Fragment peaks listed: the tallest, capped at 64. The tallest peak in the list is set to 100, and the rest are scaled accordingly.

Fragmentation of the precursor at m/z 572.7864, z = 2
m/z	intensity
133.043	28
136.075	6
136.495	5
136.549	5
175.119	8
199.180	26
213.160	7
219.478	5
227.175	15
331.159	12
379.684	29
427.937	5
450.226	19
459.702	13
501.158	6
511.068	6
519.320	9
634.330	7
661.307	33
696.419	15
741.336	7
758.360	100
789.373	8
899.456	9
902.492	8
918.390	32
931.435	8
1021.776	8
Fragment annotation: 175.119 (y1 +R); 661.307 (y5); 331.159 (y5^2+); 758.360 (y6 +P); 379.684 (y6^2+); 918.390 (y7 +C[Carbamidomethyl]); 459.702 (y7^2+); 227.175 (b2 +IL); 741.336 (b6); 199.180 (a2); 133.043 (imm C(cam))
Possible identities:
1) ILC[Carbamidomethyl]PPC[Carbamidomethyl]TQR (99%)
Modifications: carbamidomethylation on C3 and carbamidomethylation on C6; Elemental formula: C47H81N15O14S2; Monoisotopic mass: 1143.5529 Da; Backbone bonds with an ion: 5 of 8; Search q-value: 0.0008; Organism: Mus musculus; Measured neutral mass: 1143.558 Da; Residues the ladder does not order: P5-C6, T7-Q8

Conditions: In terms of species, the sample is from Mus musculus. The proteins underwent trypsin digestion. Recorded with HCD fragmentation (instrument: Q Exactive).